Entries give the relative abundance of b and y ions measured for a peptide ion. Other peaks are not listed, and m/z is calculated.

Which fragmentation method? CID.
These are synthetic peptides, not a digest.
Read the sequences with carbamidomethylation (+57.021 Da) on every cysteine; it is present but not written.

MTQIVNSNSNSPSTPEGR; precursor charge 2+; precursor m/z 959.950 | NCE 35
361.154 : 5.0 b3, 458.236 : 70.0 y4, 474.238 : 8.0 b4, 559.283 : 10.0 y5
573.307 : 11.0 b5, 616.779 : 1.0 y12(2+), 646.315 : 4.0 y6, 687.349 : 5.0 b6
743.368 : 100.0 y7, 774.381 : 4.0 b7, 779.876 : 2.0 y15(2+), 830.400 : 20.0 y8
843.906 : 9.0 y16(2+), 888.424 : 6.0 b8, 894.430 : 1.0 y17(2+), 944.443 : 12.0 y9
975.456 : 3.0 b9, 1031.475 : 11.0 y10, 1089.499 : 9.0 b10, 1145.518 : 10.0 y11
1176.531 : 36.0 b11, 1232.550 : 18.0 y12, 1346.593 : 27.0 y13, 1360.616 : 5.0 b13
1445.661 : 20.0 y14, 1461.664 : 27.0 b14, 1558.717 : 4.0 b15, 1687.759 : 4.0 b16

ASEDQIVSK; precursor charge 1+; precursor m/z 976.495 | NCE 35
333.213 : 35.0 y3, 403.146 : 24.0 b4, 446.297 : 33.0 y4, 531.205 : 37.0 b5
574.356 : 90.0 y5, 644.289 : 100.0 b6, 689.383 : 60.0 y6, 743.357 : 79.0 b7
818.425 : 18.0 y7, 830.389 : 34.0 b8, 905.457 : 12.0 y8

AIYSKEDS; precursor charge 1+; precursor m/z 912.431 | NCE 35
348.192 : 2.0 b3, 435.224 : 9.0 b4, 478.214 : 16.0 y4, 563.319 : 13.0 b5
565.246 : 24.0 y5, 692.361 : 50.0 b6, 728.310 : 37.0 y6, 807.388 : 100.0 b7

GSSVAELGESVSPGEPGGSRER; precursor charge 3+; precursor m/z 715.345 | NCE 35
331.161 : 1.0 b4, 379.699 : 22.0 y7(2+), 402.198 : 2.0 b5, 444.220 : 1.0 y8(2+)
472.731 : 2.0 y9(2+), 521.257 : 50.0 y10(2+), 531.241 : 2.0 b6, 564.773 : 48.0 y11(2+)
614.307 : 19.0 y12(2+), 644.325 : 19.0 b7, 657.823 : 21.0 y13(2+), 661.338 : 31.0 y6
701.346 : 5.0 b8, 722.345 : 5.0 y14(2+), 750.856 : 100.0 y15(2+), 758.390 : 2.0 y7
807.398 : 34.0 y16(2+), 830.389 : 3.0 b9, 871.919 : 40.0 y17(2+), 907.437 : 64.0 y18(2+)
917.421 : 4.0 b10, 956.972 : 8.0 y19(2+), 985.458 : 1.0 b21(2+), 1000.488 : 6.0 y20(2+)
1016.490 : 6.0 b11, 1103.521 : 9.0 b12, 1386.638 : 5.0 b15

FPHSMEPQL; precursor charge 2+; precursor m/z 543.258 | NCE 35
245.128 : 1.0 b2, 260.160 : 3.0 y2, 300.634 : 1.0 b5(2+), 357.213 : 23.0 y3
382.187 : 1.0 b3, 413.681 : 2.0 b7(2+), 469.219 : 10.0 b4, 477.711 : 100.0 b8(2+)
486.256 : 5.0 y4, 600.260 : 3.0 b5, 729.302 : 30.0 b6, 826.355 : 2.0 b7
841.387 : 2.0 y7, 954.414 : 7.0 b8

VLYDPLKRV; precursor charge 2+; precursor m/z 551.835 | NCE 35
213.160 : 22.0 b2, 274.187 : 5.0 y2, 306.713 : 21.0 y5(2+), 364.227 : 8.0 y6(2+)
376.223 : 5.0 b3, 402.282 : 4.0 y3, 445.758 : 52.0 y7(2+), 491.250 : 20.0 b4
493.295 : 26.0 b8(2+), 502.300 : 100.0 y8(2+), 515.366 : 2.0 y4, 612.419 : 77.0 y5
701.387 : 1.0 b6, 727.446 : 23.0 y6, 829.482 : 1.0 b7, 890.509 : 53.0 y7
1003.594 : 1.0 y8

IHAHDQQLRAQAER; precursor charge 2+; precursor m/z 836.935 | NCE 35
251.150 : 13.0 b2, 304.162 : 7.0 y2, 322.187 : 16.0 b3, 375.199 : 5.0 y3
459.246 : 4.0 b4, 486.273 : 3.0 y8(2+), 503.257 : 8.0 y4, 550.291 : 35.0 b9(2+)
574.294 : 100.0 y5, 607.815 : 5.0 y10(2+), 649.839 : 6.0 b11(2+), 676.345 : 13.0 y11(2+)
685.358 : 7.0 b12(2+), 702.332 : 7.0 b6, 711.863 : 26.0 y12(2+), 730.395 : 3.0 y6
749.879 : 17.0 b13(2+), 780.393 : 13.0 y13(2+), 830.390 : 8.0 b7, 943.474 : 21.0 b8
971.538 : 4.0 y8, 1099.576 : 94.0 b9, 1170.613 : 4.0 b10, 1214.624 : 4.0 y10
1298.671 : 5.0 b11, 1351.682 : 1.0 y11, 1369.708 : 3.0 b12, 1422.720 : 1.0 y12
1498.751 : 36.0 b13

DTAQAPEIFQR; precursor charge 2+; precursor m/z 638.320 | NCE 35
217.082 : 2.0 b2, 288.119 : 3.0 b3, 303.178 : 3.0 y2, 416.178 : 10.0 b4
450.246 : 14.0 y3, 487.215 : 47.0 b5, 494.764 : 7.0 y8(2+), 530.283 : 14.0 y9(2+)
563.330 : 3.0 y4, 713.310 : 2.0 b7, 789.425 : 100.0 y6, 826.394 : 10.0 b8
860.462 : 41.0 y7, 973.463 : 4.0 b9, 988.521 : 6.0 y8, 1059.558 : 1.0 y9
1101.521 : 3.0 b10

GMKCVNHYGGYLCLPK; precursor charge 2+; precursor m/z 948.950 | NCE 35
317.164 : 2.0 b3, 357.250 : 5.1 y3, 454.239 : 2.0 y8(2+), 477.195 : 10.2 b4
495.718 : 1.0 b8(2+), 517.280 : 16.3 y4, 524.229 : 2.0 b9(2+), 552.739 : 2.0 b10(2+)
576.263 : 11.2 b5, 604.300 : 2.0 y10(2+), 630.364 : 13.3 y5, 634.271 : 3.1 b11(2+)
661.322 : 3.1 y11(2+), 690.306 : 15.3 b6, 710.856 : 6.1 y12(2+), 770.828 : 27.5 b13(2+)
790.871 : 33.7 y13(2+), 793.428 : 10.2 y6, 827.365 : 100.0 b7, 850.449 : 12.2 y7
854.919 : 45.9 y14(2+), 875.897 : 21.4 b15(2+), 907.471 : 76.5 y8, 920.439 : 31.6 y15(2+)
990.428 : 50.0 b8, 1047.450 : 11.2 b9, 1070.534 : 67.3 y9, 1104.471 : 13.3 b10
1207.593 : 53.1 y10, 1267.535 : 21.4 b11, 1321.636 : 54.1 y11, 1380.619 : 25.5 b12
1420.704 : 20.4 y12, 1540.649 : 19.4 b13, 1580.735 : 13.3 y13, 1653.733 : 91.8 b14
1750.786 : 1.0 b15

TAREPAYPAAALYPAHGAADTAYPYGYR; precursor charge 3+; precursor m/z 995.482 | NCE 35
329.193 : 3.0 b3, 395.204 : 1.0 y3, 443.725 : 2.0 b8(2+), 458.236 : 4.0 b4
479.243 : 4.0 b9(2+), 514.762 : 16.0 b10(2+), 550.280 : 28.0 b11(2+), 558.267 : 2.0 y4
588.770 : 2.0 y10(2+), 606.822 : 18.0 b12(2+), 626.326 : 5.0 b6, 655.320 : 48.0 y5
688.354 : 8.0 b13(2+), 721.328 : 48.0 y13(2+), 736.880 : 2.0 b14(2+), 756.847 : 4.0 y14(2+)
772.399 : 2.0 b15(2+), 789.389 : 26.0 b7, 805.373 : 100.0 y15(2+), 818.383 : 17.0 y6
840.928 : 24.0 b16(2+), 869.439 : 25.0 b17(2+), 886.905 : 34.0 y16(2+), 889.420 : 12.0 y7
904.958 : 27.0 b18(2+), 940.476 : 26.0 b19(2+), 943.447 : 9.0 y17(2+), 957.479 : 7.0 b9
978.966 : 9.0 y18(2+), 990.468 : 9.0 y8, 1028.516 : 9.0 b10, 1048.513 : 3.0 b21(2+)
1084.032 : 12.0 b22(2+), 1098.529 : 16.0 y21(2+), 1099.553 : 29.0 b11, 1105.495 : 20.0 y9
1165.564 : 38.0 b23(2+), 1176.532 : 27.0 y10, 1180.061 : 5.0 y22(2+), 1212.637 : 36.0 b12
1214.090 : 31.0 b24(2+), 1215.579 : 4.0 y23(2+), 1247.569 : 22.0 y11, 1295.622 : 3.0 b25(2+)
1304.591 : 65.0 y12, 1328.627 : 8.0 y25(2+), 1375.700 : 73.0 b13, 1405.664 : 5.0 b27(2+)
1406.677 : 5.0 y26(2+), 1441.650 : 12.0 y13, 1442.196 : 12.0 y27(2+), 1512.687 : 8.0 y14
1543.790 : 16.0 b15, 1609.739 : 48.0 y15, 1772.803 : 6.0 y16, 1885.887 : 1.0 y17

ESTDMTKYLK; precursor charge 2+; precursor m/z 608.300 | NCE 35
217.082 : 8.0 b2, 260.197 : 18.0 y2, 318.130 : 2.0 b3, 392.225 : 33.0 y6(2+)
397.173 : 16.0 b7(2+), 423.260 : 59.0 y3, 433.157 : 11.0 b4, 449.739 : 24.0 y7(2+)
478.705 : 3.0 b8(2+), 500.263 : 93.0 y8(2+), 535.247 : 6.0 b9(2+), 543.779 : 100.0 y9(2+)
551.355 : 34.0 y4, 564.197 : 9.0 b5, 652.403 : 70.0 y5, 665.245 : 4.0 b6
783.443 : 77.0 y6, 793.340 : 7.0 b7, 898.470 : 53.0 y7, 956.403 : 18.0 b8
999.518 : 33.0 y8, 1069.487 : 53.0 b9, 1086.550 : 5.0 y9

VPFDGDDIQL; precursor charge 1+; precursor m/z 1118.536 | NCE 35
344.197 : 2.0 b3, 373.245 : 2.0 y3, 459.224 : 14.0 b4, 488.271 : 3.0 y4
516.245 : 10.0 b5, 631.272 : 21.0 b6, 660.320 : 4.0 y6, 746.299 : 70.0 b7
775.347 : 6.0 y7, 859.383 : 76.0 b8, 922.415 : 13.0 y8, 987.442 : 100.0 b9
1019.468 : 40.0 y9